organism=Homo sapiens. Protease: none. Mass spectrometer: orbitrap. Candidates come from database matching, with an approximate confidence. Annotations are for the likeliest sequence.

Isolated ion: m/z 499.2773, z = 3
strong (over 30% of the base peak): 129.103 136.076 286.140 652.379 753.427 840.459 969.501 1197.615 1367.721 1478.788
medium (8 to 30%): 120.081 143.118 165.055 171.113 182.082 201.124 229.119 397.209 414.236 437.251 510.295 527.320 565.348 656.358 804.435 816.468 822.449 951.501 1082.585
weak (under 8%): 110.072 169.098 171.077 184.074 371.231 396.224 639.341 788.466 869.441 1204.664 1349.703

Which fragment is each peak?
{"182.082": "y1 +Y", "437.251": "y3 +RV", "565.348": "y4 +K", "652.379": "y5 +S", "753.427": "y6 +T", "840.459": "y7 +S", "969.501": "y8 +E", "1082.585": "y9 +I", "1197.615": "y10 +D", "1367.721": "y12 +GL", "414.236": "b4", "527.320": "b5 +I", "656.358": "b6 +E", "822.449": "y7-H2O", "1349.703": "y12-H2O", "169.098": "b2-NH3", "396.224": "b4-H2O", "397.209": "b4-NH3", "510.295": "b5-NH3", "639.341": "b6-NH3", "143.118": "int GL-CO", "171.113": "int GL", "201.124": "int LD-CO", "229.119": "int LD", "286.140": "int GLD", "136.076": "immonium Y"}

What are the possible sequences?
KGLDIESTSKRVY, 99%

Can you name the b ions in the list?
b4, b5 and b6.

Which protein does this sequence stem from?
Centrosome-associated protein 350 (CEP350, Q5VT06), residues 2959 to 2971.